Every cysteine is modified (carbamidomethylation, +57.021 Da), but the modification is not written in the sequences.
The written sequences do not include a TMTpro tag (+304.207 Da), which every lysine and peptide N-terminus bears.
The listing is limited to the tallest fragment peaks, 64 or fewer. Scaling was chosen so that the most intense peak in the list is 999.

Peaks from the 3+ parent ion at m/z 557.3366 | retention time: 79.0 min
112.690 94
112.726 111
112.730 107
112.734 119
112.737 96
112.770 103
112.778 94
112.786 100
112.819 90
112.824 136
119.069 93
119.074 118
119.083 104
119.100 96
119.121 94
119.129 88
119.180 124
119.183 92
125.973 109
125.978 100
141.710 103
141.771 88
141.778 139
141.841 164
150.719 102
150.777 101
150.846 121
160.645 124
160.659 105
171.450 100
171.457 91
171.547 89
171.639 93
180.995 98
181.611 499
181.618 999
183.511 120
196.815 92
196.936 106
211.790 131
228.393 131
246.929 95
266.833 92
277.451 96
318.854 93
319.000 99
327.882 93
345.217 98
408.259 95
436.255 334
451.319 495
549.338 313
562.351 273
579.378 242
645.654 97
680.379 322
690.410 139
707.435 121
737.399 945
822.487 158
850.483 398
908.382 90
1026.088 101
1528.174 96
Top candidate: MIMGIIQQK [firm]
Precursor error: -2.2 ppm
Share of listed intensity explained: 36%
Bonds covered: 8 of 8
Protein: Protein transport protein Sec24D (SEC24D, O94855)
Location: 972-980
Stretches of unproven order: none
Annotated peaks: y(1) 451.32, y(2) 579.38, y(3) 707.44, b(1) 436.26, b(2) 549.34, b(3) 680.38, b(4) 737.40, b(5) 850.48, y(2)-NH3 562.35, y(3)-NH3 690.41, a(1) 408.26, a(5) 822.49

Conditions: The biological source of the sample is Homo sapiens. Urea lysis, reduction/alkylation, LysC/trypsin digestion, TMT16 labelling, pooling, Fe-NTA phosphopeptide enrichment, StageTip desalting; hrMS2 on Orbitrap Eclipse (flow-through fractionated by basic reverse phase for RTS-SPS-MS3). The sample: strain: RPE1; material: cells; tmt mix: wild type and Cdh1 mutant, barasertib and untreated. Cleavage enzyme: trypsin. Instrument = Orbitrap Eclipse; fragmentation = HCD.